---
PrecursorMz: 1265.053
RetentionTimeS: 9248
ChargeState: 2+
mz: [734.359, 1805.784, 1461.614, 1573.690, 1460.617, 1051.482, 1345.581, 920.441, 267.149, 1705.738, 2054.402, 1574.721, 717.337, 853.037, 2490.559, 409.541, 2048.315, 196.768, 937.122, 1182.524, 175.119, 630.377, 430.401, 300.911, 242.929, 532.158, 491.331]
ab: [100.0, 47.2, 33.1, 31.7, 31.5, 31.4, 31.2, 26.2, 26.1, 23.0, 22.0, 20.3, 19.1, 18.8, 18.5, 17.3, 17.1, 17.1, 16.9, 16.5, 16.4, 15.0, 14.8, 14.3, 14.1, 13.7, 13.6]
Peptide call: FFGGDSITMIDYMMWPWFER [0.90]
Modifications: none | Elemental formula: C120H161N25O30S3 | Calculated monoisotopic mass: 2528.1003 Da | Backbone bonds with an ion: 9 of 19 | Protein: Glutathione S-transferase omega (LOC127349731, A0A8C4HHN9) | Protein positions: 163-182 | Neutral mass: 2528.091 Da
Marked peaks:
  175.12 y1
  267.15 a2
  717.34 y5-17
  734.36 y5
  920.44 y6
  1051.48 y7
  1182.52 y8
  1345.58 y9
  1460.62 y10
  1461.61 y10 isotope
  1573.69 y11
  1805.78 y13

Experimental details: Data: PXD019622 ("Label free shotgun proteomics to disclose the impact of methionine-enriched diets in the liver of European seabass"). Sample origin: Dicentrarchus labrax. Conditions of this sample: material: liver; time: 85 days of feeding. The sample was digested using trypsin. Instrument for these spectra: Q Exactive.